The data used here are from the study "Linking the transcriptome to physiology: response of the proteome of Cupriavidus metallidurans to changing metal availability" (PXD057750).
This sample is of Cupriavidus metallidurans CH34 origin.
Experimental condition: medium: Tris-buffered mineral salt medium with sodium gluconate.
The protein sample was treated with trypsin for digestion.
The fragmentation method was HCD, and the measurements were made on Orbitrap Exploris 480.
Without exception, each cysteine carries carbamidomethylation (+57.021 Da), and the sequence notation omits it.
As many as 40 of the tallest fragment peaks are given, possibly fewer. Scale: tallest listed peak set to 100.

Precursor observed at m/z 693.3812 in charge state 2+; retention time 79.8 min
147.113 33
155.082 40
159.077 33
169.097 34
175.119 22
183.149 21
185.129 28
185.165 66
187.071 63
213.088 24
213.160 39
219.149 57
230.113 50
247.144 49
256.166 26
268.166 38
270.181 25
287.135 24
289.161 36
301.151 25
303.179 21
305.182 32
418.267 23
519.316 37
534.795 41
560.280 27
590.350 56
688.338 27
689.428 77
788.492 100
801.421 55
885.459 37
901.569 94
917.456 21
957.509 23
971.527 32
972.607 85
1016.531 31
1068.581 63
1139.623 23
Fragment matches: {"y1": 175.119, "a2": 219.149, "b2": 247.144, "int. VAP": 268.166, "y2": 303.179, "y10++": 534.795, "y5": 560.280, "y6": 688.338, "y7": 801.421, "y9": 971.527, "y10": 1068.581, "y11": 1139.623}
Proposed peptide: FVAPGILQAGEQR
Probability correct: 99%
Elemental formula: C62H100N18O18
Monoisotopic mass: 1384.7463 Da
Mass error: +1.1 ppm
Intensity explained: 28%
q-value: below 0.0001
From protein: Pyridine nucleotide-disulfide oxidoreductase, class I (Rmet_2398, Q1LKQ1)
Location: 115-127
Taxon: Cupriavidus metallidurans
Order taken from the database: F1-V2, G5-I6, A9-E11